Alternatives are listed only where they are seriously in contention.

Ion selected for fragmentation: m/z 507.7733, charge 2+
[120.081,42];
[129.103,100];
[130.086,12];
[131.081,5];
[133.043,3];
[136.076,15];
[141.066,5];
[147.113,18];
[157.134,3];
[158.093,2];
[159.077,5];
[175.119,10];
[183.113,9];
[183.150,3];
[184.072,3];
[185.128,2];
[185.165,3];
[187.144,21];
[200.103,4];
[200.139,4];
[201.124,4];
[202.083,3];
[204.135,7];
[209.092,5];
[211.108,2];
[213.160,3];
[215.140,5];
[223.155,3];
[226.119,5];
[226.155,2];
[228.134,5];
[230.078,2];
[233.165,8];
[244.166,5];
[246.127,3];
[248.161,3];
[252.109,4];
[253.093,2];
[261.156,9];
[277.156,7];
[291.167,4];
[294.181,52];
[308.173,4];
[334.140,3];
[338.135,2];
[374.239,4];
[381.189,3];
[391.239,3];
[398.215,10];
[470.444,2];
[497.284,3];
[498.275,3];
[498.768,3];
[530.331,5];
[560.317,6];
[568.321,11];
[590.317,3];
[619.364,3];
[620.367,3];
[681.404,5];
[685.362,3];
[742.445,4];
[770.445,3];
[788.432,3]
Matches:
1. ADFIAVHNK (prob. 0.99)
PTMs: none; Formula: C46H71N13O13; Mass error: +2.6 ppm; Precursor neutral mass: 1013.532 Da; Order not shown by the fragments: A1-F3
Matched peaks: 147.113 y1+, 261.156 y2+, 398.215 y3+, 497.284 y4+, 568.321 y5+, 681.404 y6+, 334.140 b3+, 129.103 y1-H2O+, 130.086 y1-NH3+, 381.189 y3-NH3+, 159.077 a2+, 498.768 p-H2O++, 308.173 AVH internal, 120.081 immonium F

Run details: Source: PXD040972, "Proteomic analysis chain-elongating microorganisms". A chain-elongating enrichment culture dominated by Clostridium kluyveri was grown in batch bioreactors with ethanol as the only substrate (or with added acetate or butyrate) to test whether the catabolic stoichiometry shifts, for example to direct ethanol-to-hexanoate conversion. Whole-cell shotgun proteomics compared biomass from the inoculum with samples taken at the start of later metabolic phases of the ethanol-only batch, each injected in technical replicate. Sample conditions: organism: Clostridium kluyveri-dominated enrichment culture; material: cell pellet; medium: mineral medium. Protease used: trypsin. Run on Q Exactive, fragmented with HCD.